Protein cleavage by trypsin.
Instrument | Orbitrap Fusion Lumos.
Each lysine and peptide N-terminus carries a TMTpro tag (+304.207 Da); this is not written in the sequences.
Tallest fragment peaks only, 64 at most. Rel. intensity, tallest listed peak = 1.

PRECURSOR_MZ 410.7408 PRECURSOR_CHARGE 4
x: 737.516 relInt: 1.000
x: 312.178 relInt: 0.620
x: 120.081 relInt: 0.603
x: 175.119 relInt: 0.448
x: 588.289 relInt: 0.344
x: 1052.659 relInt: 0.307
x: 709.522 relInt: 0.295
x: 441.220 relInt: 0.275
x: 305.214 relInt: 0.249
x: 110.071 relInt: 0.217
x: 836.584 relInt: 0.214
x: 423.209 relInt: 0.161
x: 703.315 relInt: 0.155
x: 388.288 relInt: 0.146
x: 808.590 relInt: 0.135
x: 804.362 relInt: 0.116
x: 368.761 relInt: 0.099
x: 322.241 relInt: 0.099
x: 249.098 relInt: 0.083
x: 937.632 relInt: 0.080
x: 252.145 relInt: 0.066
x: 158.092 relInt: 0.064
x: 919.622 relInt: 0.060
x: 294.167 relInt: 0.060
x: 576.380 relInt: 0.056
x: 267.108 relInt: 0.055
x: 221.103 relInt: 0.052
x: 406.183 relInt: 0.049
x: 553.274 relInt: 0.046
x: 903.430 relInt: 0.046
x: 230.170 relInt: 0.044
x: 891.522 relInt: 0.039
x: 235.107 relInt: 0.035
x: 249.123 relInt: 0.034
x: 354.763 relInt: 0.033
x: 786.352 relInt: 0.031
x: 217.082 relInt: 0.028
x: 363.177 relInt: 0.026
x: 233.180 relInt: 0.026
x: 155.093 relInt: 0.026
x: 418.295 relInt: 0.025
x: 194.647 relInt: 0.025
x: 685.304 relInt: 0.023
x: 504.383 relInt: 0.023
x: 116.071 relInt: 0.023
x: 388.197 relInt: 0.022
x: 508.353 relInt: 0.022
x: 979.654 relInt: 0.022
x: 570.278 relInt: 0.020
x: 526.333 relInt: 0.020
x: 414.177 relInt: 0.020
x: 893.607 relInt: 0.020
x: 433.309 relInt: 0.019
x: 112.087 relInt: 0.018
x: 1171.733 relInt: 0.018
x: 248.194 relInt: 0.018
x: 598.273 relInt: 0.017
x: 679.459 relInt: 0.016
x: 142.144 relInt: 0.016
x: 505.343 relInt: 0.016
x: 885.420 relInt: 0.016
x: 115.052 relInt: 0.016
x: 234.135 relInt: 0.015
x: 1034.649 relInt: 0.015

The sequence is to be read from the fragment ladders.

With a charge of 4+, the precursor at m/z 410.7408 amounts to 1638.934 Da as a neutral molecule.

y ions: C-terminus first, starting mass water plus a proton (19.018):
y1 175.119: +156.101 = R
y2 312.178: +137.059 = H
y3 441.220: +129.042 = E
y4 588.289: +147.069 = F
y5 703.315: +115.026 = D
y6 804.362: +101.047 = T
y7 903.430: +99.068 = V
What is left from the last y ion to MH+: 736.51 = K(+304.21) with the terminal +304.21

Stepping through the b ions from the N-terminus, beginning from a proton (1.007):
b1 737.516: +736.509 = K(+304.21) with the terminal +304.21
b2 836.584: +99.068 = V
b3 937.632: +101.048 = T
b4 1052.659: +115.027 = D

KVTDFEHR matches; calculated mass 1638.934 Da.

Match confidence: 0.99
Peak labels: 110.071 is immonium H; 112.087 is immonium R-17; 120.081 is immonium F; 158.092 is y1-17; 175.119 is y1; 217.082 is internal TD; 235.107 is y5(3+); 249.098 is internal EH-18; 267.108 is internal EH; 294.167 is y2-18; 305.214 is tag ion; 312.178 is y2; 414.177 is internal FEH; 423.209 is y3-18; 441.220 is y3; 570.278 is y4-18; 588.289 is y4; 685.304 is y5-18; 703.315 is y5; 709.522 is a1; 737.516 is b1; 786.352 is y6-18; 804.362 is y6; 808.590 is a2; 836.584 is b2; 885.420 is y7-18; 903.430 is y7; 919.622 is b3-18; 937.632 is b3; 1034.649 is b4-18; 1052.659 is b4